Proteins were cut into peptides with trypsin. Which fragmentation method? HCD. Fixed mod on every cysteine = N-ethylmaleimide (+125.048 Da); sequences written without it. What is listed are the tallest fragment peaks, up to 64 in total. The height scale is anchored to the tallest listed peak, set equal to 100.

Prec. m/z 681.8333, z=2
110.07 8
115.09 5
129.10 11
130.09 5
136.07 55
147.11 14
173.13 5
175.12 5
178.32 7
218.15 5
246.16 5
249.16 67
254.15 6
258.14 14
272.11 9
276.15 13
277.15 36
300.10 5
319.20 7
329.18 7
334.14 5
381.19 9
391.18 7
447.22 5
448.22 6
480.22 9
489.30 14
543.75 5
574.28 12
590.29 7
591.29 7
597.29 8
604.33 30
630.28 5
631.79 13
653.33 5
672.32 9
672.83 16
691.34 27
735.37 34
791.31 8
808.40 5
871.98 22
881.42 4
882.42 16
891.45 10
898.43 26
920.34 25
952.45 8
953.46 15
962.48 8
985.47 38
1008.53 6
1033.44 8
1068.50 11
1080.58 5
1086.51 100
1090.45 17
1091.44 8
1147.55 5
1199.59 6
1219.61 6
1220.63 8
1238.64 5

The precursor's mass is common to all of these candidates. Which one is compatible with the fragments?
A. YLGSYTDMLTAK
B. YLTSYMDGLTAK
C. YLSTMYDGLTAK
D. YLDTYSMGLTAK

Pick B, YLTSYMDGLTAK.

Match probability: 99%
Fragment ions: 129.10 y1-H2O | 130.09 y1-NH3 | 136.07 Imm-Y | 147.11 y1 | 218.15 y2 | 249.16 a2 | 277.15 b2 | 319.20 y3 | 447.22 b4-H2O | 489.30 y5 | 543.75 y10++ | 591.29 y11-H2O++ | 604.33 y6 | 672.83 parent-H2O++ | 735.37 y7 | 898.43 y8 | 985.47 y9 | 1068.50 y10-H2O | 1086.51 y10 | 1199.59 y11
Probably mixed in: ACGVSRPVIAASITTNEAR (3+, m/z 681.02): 175.12 y1 | 246.16 y2 | 300.10 b2 | 590.29 y5 | 691.34 y6 | 891.45 y8 | 962.48 y9 | 1008.53 b9